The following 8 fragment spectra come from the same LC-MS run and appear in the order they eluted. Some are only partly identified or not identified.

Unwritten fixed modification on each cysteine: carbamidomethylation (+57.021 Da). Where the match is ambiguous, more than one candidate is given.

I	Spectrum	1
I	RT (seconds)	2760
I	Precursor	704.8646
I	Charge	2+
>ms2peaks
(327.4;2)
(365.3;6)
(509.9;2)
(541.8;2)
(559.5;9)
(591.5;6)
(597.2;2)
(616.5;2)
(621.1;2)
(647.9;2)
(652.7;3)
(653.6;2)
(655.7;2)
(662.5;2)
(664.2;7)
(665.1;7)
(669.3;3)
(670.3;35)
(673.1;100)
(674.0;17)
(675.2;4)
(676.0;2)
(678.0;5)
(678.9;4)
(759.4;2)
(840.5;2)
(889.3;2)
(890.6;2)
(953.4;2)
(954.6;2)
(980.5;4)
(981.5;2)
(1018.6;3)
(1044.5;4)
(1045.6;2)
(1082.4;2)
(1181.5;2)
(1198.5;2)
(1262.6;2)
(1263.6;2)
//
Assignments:
365.3 → y_3
840.5 → y_7
953.4 → y_8
1082.4 → y_9
591.5 → y_10(2+)
647.9 → y_11(2+)
1044.5 → b_9
1262.6 → b_11
1045.6 → b_9+i
1263.6 → b_11+i
Best hit: NIVELM(+15.99)RGDFAK - 90%
Modified residues: oxidation on M6
Protein: Fibrinogen alpha chain (FGA, P02672)

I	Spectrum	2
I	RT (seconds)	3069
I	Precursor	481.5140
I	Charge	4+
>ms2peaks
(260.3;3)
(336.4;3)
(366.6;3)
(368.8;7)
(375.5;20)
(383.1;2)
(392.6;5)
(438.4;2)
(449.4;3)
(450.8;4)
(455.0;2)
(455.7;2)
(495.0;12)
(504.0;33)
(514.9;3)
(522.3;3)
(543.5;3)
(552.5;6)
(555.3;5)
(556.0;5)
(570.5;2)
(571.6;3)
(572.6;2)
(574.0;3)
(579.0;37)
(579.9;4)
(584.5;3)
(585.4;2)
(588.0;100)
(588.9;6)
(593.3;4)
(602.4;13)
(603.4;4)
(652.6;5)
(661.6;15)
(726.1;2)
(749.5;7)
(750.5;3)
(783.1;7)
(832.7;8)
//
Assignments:
260.3 → y_2
602.4 → y_5
749.5 → y_6
375.5 → y_6(2+)
504.0 → b_8(2+)
552.5 → b_9(2+)
588.0 → b_10(2+)
661.6 → b_11(2+)
726.1 → b_12(2+)
584.5 → y_5-18
495.0 → b_8-18(2+)
579.0 → b_10-18(2+)
603.4 → y_5+i
750.5 → y_6+i
Best hit: EKTTNRYLPAFENVLK - 99%
Modified residues: none
Protein: Glutathione S-transferase A1 (GSTA1, Q28035)

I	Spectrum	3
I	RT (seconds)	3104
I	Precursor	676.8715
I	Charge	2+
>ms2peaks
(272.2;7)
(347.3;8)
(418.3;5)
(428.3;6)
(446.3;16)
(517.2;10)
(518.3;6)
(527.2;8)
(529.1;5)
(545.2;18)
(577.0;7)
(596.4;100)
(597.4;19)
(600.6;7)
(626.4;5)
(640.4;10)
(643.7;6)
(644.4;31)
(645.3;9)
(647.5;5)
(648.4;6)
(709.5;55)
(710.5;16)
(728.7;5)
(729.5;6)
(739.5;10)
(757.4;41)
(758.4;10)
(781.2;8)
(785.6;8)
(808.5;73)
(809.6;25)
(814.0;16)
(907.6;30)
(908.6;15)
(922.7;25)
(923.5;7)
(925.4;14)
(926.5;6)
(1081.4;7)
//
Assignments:
272.2 → y_2
428.3 → y_3
757.4 → y_8
596.4 → b_5
925.4 → b_10
1081.4 → b_11
626.4 → y_6-17
739.5 → y_8-18 or a_8
597.4 → b_5+i
758.4 → y_8+i
Best hit: RRPEGGGGSARPR - 50%; else another sequence or form - 50%

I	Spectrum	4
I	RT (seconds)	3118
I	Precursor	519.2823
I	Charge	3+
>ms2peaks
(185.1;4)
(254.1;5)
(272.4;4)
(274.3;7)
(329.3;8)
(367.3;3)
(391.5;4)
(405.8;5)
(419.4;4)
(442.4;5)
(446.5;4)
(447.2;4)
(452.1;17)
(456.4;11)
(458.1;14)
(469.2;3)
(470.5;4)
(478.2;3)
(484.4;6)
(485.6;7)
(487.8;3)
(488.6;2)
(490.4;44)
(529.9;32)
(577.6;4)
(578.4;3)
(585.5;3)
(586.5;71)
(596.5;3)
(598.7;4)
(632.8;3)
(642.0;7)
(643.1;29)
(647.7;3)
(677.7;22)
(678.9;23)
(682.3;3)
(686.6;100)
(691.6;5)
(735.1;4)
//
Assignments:
274.3 → y_2
405.8 → y_6(2+)
456.4 → y_7(2+)
529.9 → y_8(2+)
586.5 → y_9(2+)
643.1 → y_10(2+)
686.6 → y_11(2+)
458.1 → y_11(3+)
735.1 → y_12(2+)
490.4 → y_12(3+)
185.1 → b_2
642.0 → b_11(2+)
691.6 → b_12(2+)
677.7 → y_11-18(2+)
452.1 → y_11-18(3+)
254.1 → b_3-18
367.3 → b_4-18
Best hit: SPSLIFTNRHEVR - 99%
Modified residues: none
Protein: Low-density lipoprotein receptor-related protein 8 (LRP8, F6PYA5)

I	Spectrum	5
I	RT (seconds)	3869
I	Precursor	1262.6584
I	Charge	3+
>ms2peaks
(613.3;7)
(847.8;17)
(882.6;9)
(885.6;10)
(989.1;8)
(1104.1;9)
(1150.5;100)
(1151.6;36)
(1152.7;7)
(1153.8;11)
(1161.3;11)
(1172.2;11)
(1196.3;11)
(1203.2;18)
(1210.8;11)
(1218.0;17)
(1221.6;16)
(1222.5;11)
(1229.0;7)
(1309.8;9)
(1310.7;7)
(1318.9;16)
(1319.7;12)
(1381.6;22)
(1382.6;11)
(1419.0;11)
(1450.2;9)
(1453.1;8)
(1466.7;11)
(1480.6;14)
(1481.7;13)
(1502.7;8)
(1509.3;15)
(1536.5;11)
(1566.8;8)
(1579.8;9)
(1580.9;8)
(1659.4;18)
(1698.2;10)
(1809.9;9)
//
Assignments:
1150.5 → y_10
1221.6 → y_11
1381.6 → y_12
1480.6 → y_13
1579.8 → y_14
1809.9 → y_16
1196.3 → y_22(2+)
1453.1 → y_27(2+)
1509.3 → y_28(2+)
882.6 → b_8
989.1 → b_19(2+)
1104.1 → b_21(2+)
1153.8 → b_22(2+)
1203.2 → b_23(2+)
1318.9 → b_25(2+)
1309.8 → b_25-18(2+)
1566.8 → a_15
1466.7 → b_14 or b_28(2+)
1151.6 → y_10+i
1222.5 → y_11+i
1382.6 → y_12+i
1481.7 → y_13+i
1580.9 → y_14+i
Best hit: KNNLGELINTLNAAKVPADTEVVCAPPTAYIDFAR - 90%
Modified residues: only the fixed ones
Protein: Triosephosphate isomerase (TPI1, Q5E956)

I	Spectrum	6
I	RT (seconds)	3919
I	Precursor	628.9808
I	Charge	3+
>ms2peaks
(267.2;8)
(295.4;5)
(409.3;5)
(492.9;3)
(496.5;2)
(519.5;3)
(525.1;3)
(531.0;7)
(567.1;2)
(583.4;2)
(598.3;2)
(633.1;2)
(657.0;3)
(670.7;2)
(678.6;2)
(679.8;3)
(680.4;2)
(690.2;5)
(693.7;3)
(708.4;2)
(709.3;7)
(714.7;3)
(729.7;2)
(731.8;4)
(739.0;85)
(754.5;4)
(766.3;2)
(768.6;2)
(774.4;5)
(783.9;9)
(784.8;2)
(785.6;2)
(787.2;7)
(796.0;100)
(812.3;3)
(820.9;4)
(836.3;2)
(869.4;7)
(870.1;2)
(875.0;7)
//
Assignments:
496.5 → y_10(2+)
633.1 → y_12(2+)
739.0 → y_14(2+)
796.0 → y_15(2+)
869.4 → y_16(2+)
409.3 → b_3
708.4 → b_6
267.2 → a_2
Best hit: FFNPDSWADLFKAAGAK - 99%
Modified residues: none
Protein: Tissue alpha-L-fucosidase (FUCA1, Q2KIM0)

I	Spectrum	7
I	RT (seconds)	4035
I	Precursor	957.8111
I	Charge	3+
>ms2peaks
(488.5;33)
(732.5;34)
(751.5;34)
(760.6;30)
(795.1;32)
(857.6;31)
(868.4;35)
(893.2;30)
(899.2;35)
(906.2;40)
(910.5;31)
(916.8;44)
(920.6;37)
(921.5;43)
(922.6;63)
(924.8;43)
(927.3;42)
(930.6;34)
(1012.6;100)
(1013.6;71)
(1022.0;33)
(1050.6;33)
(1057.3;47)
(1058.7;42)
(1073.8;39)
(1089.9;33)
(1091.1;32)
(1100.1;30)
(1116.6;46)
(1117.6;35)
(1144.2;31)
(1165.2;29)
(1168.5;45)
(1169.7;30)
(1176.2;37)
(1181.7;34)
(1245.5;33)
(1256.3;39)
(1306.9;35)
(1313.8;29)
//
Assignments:
751.5 → y_6
1012.6 → y_8
1168.5 → y_10
1116.6 → b_9
1245.5 → b_10
795.1 → b_13(2+)
930.6 → b_16(2+)
1256.3 → b_21(2+)
1013.6 → y_8+i
1117.6 → b_9+i
1169.7 → y_10+i
Best hit: LWEKAEM(+15.99)VIEQNTDGVNFYNILTK - 90%
Modified residues: oxidation on M7
Protein: Carboxypeptidase (SCPEP1, Q2NKZ9)

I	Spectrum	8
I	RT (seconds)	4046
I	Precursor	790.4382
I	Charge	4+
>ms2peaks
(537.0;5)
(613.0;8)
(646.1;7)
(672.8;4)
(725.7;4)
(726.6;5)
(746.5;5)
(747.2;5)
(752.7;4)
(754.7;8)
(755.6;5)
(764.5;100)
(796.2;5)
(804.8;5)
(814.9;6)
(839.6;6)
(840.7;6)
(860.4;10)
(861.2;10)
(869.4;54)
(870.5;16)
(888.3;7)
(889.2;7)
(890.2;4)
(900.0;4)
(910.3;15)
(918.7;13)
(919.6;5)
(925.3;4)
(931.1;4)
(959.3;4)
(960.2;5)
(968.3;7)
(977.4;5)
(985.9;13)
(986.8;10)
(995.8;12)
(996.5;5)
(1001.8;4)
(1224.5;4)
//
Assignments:
918.7 → y_16(2+)
968.3 → y_17(2+)
764.5 → y_20(3+)
869.4 → b_8
1224.5 → b_11
995.8 → b_27(3+)
860.4 → y_15-18(2+) or y_15-17(2+)
870.5 → b_8+i
Best hit: VIREAGQDPEEVVEVFLQALRAPRPALR - 90%
Modified residues: none
Protein: Hydroxysteroid (17-beta) dehydrogenase 1 (HSD17B1, Q1JQD0)

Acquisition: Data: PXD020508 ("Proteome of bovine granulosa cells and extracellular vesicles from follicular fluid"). The sample comes from Bos taurus. Digest: trypsin. Spectrometer: LTQ Orbitrap Velos. Fragment m/z values are accurate only to about 0.5.